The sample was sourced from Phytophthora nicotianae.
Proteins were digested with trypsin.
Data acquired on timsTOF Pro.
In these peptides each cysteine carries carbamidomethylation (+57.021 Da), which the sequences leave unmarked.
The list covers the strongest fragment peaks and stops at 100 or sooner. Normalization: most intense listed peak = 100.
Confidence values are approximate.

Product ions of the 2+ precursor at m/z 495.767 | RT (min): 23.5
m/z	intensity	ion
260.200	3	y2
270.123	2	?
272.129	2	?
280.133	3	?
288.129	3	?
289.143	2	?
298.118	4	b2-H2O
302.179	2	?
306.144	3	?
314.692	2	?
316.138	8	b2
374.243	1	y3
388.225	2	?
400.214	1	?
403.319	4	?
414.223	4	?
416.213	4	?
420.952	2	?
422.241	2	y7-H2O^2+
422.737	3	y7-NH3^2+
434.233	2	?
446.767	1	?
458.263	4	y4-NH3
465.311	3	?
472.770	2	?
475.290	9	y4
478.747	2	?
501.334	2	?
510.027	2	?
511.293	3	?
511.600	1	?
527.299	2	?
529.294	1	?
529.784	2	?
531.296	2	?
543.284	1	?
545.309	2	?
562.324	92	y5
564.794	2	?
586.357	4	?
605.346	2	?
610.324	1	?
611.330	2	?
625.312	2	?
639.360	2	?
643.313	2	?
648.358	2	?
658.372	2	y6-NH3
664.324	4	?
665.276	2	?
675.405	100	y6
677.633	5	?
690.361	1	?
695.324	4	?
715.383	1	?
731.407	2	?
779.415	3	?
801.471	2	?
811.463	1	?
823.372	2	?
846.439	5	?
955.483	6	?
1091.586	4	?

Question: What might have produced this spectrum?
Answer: EWLSTNLK, 0.99

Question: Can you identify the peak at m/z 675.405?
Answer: m/z 675.405 corresponds to y6, i.e. the last 6 residues (LSTNLK), charge 1+.